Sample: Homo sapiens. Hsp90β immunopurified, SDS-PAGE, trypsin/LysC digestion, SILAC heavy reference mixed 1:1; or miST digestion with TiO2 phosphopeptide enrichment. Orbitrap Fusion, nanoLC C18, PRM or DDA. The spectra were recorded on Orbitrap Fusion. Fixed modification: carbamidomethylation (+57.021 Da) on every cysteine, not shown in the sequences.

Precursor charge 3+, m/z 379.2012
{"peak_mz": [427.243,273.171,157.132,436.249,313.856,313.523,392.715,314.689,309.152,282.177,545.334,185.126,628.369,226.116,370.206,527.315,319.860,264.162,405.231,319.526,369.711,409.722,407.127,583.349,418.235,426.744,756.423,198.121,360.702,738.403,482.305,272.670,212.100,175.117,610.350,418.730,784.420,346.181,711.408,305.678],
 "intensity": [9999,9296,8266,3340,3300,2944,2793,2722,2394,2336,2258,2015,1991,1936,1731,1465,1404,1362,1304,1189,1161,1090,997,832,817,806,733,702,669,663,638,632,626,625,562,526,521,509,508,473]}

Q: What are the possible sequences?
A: ALPQT[Phospho]PR[Label:13C(6)15N(4)]PR[Label:13C(6)15N(4)] (99%)

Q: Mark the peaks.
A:
  545.334 y4+
  273.171 y4++
  185.126 b2+
  282.177 b3+
  628.369 y5-H3PO4+
  314.689 y5-H3PO4++
  264.162 b3-H2O+
  756.423 b7-H3PO4+
  427.243 b8-H3PO4++
  157.132 a2+
  198.121 int PQ-CO
  226.116 int PQ
  407.127 int PQT[Phospho]

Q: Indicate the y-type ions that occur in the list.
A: y4.

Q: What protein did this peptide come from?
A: Serine/arginine repetitive matrix protein 2 (SRRM2, Q9UQ35), residues 1488 to 1496.

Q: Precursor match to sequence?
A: The theoretical value, m/z 379.2011, yields a relative error of +0.3 ppm.

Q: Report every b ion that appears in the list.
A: b2 and b3.